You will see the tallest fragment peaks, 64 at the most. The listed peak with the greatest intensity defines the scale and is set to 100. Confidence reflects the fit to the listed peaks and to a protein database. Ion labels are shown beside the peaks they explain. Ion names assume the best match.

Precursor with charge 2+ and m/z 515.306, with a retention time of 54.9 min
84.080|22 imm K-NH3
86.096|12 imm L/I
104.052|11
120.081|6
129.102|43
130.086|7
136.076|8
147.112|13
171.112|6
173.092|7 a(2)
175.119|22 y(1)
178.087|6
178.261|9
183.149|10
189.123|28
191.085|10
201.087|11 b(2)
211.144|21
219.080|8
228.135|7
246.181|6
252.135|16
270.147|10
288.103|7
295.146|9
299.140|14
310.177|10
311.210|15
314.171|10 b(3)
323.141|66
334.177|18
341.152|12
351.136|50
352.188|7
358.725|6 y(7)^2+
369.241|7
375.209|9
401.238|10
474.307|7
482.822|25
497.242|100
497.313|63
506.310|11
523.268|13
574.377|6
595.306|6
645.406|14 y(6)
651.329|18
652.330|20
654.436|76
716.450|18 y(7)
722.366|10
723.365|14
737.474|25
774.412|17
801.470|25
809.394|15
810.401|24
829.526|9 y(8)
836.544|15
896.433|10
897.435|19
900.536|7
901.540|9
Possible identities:
#1 AELAAASLKR 90%
Elemental formula: C44H80N14O14
Intensity explained: 12%
Backbone bonds with an ion: 4 of 9
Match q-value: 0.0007
Precursor neutral mass: 1028.597 Da
Stretches of unproven order: A1-E2, A5-K9

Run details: Conditions of this sample: organism: Saccharomyces cerevisiae. Digestion of the proteins employed trypsin. Fragmentation = HCD.